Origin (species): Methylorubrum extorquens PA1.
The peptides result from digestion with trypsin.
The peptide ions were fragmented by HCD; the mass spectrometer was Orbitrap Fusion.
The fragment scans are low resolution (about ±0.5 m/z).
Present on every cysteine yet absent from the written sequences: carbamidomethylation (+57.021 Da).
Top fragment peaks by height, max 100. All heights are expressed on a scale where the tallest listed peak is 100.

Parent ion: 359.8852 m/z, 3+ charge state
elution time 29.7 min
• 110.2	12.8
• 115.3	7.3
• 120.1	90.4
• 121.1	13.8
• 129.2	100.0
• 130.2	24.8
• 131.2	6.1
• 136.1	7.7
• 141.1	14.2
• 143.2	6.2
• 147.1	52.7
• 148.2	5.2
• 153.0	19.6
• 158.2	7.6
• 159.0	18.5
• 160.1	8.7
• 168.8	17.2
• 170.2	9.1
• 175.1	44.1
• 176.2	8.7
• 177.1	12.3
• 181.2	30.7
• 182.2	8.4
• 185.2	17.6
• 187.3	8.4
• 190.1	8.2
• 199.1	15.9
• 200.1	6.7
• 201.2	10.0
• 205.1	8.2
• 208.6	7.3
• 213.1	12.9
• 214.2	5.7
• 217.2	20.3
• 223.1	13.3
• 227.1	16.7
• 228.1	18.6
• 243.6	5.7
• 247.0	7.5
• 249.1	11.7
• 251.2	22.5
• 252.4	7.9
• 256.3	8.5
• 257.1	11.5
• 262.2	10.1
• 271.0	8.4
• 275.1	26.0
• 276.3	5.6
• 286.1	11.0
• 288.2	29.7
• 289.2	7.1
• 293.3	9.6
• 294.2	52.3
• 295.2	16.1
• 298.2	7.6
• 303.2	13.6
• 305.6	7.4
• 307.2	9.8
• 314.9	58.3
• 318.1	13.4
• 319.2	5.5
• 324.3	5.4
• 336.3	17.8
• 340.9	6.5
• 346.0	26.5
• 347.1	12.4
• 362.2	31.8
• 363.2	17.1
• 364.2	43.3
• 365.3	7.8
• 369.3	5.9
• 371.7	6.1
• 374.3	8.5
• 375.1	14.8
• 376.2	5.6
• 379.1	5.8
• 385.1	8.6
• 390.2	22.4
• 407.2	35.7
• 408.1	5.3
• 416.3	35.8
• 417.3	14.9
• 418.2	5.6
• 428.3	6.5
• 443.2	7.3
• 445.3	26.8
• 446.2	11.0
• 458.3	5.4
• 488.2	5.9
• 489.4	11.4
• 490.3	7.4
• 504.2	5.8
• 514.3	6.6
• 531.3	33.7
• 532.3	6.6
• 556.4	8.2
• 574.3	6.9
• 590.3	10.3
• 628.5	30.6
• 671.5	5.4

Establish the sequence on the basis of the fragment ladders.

The precursor has m/z 359.8852 and charge 3+, which gives a neutral mass of 1076.634 Da.

From a start of water plus a proton (19.018), the y ions read from the C-terminal end:
y1 147.1: +128.1 = K/Q
y2 275.1: +128.0 = K/Q
y3 374.3: +99.2 = V
y4 445.3: +71.0 = A
y5 574.3: +129.0 = E
y6 671.5: +97.2 = P
From the last y ion to the intact peptide (MH+): 406.1 = an unread stretch

Series: b; read from: N-terminus; start: a proton (1.007):
b? 181.2: +180.2 = an unread stretch
b? 294.2: +113.0 = L/I
b? 407.2: +113.0 = L/I
b? 504.2: +97.0 = P

Sequence with mass gaps: [180.2 Da]LLPEAV(K/Q)(K/Q). L stands for leucine or isoleucine, which have the same mass.

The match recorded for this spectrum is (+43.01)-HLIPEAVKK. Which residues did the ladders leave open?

180.2: (+43.01)-H, 180.065 by calculation
The whole peptide comes to 1076.634 Da, against 1076.634 measured.

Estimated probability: 0.85
Ion assignments: 147.1 y1, 275.1 y2, 374.3 y3, 445.3 y4, 223.1 y4²⁺, 574.3 y5, 671.5 y6, 336.3 y6²⁺, 181.2 b1, 294.2 b2, 407.2 b3, 504.2 b4, 153.0 a1, 110.2 immonium H, 408.1 b3 M+1, 446.2 y4 M+1